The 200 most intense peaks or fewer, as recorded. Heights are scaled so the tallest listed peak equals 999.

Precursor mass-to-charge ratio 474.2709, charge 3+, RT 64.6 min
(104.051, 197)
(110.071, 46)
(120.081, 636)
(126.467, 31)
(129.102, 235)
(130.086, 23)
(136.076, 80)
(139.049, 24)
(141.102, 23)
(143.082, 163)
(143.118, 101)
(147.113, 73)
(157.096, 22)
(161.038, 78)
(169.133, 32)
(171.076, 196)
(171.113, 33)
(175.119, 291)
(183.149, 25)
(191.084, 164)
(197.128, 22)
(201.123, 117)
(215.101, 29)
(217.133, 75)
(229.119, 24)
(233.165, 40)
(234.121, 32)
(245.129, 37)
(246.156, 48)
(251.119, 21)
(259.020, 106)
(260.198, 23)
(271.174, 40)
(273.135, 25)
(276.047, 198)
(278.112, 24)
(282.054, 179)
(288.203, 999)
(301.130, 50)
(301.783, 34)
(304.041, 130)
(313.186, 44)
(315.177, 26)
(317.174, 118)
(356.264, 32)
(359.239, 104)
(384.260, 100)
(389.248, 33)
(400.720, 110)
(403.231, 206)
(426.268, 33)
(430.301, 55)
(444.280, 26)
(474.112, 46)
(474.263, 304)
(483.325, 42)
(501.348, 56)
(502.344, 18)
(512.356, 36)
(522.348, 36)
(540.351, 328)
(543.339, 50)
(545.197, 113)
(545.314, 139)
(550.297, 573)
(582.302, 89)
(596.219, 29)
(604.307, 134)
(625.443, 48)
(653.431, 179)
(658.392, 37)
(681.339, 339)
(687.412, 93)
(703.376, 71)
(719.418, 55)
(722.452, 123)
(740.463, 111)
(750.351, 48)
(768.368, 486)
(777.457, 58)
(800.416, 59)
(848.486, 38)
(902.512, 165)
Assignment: KVGVVGLSMFDLR
P(correct): 99%
Runners-up: none close
Mods: none | Bond coverage: 9 of 12 | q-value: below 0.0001 | Protein: Gfo/Idh/MocA-like oxidoreductase N-terminal domain-containing protein (SMACR_06595, A0A8S8ZXE7) | Residues: 30-42 | Organism: Sordaria macrospora | Precursor neutral mass: 1419.791 Da
Interpreted peaks: 288.20: y2, 120.08: imm. F, 550.30: y4, 768.37: y6, 681.34: y5, 540.35: b6, 175.12: y1, 129.10: int. VG-CO, 403.23: y3, 104.05: imm. M, 653.43: b7, 722.45: b8-H2O, 201.12: int. LS, 740.46: b8, 143.12: int. GL-CO, 384.26: b4, 625.44: a7, 750.35: y6-H2O, 313.19: int. GVVG, 483.33: b5, 233.17: b5-H2O^2+, 271.17: y2-NH3, 512.36: a6, 171.11: int. GL, 356.26: a4, 229.12: int. DL, 157.10: int. VG

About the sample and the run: Sample origin: Sordaria macrospora. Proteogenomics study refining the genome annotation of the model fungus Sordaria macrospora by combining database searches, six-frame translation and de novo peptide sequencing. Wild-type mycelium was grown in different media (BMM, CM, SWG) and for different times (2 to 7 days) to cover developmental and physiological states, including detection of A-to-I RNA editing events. Recorded for this sample: strain: R19027 (wild type); genotype: wild type; genome: PRJNA391581; material: mycelium; time: 7 days; medium: BMM liquid medium; method: trypsin digestion, pH 8. Proteins were digested with trypsin.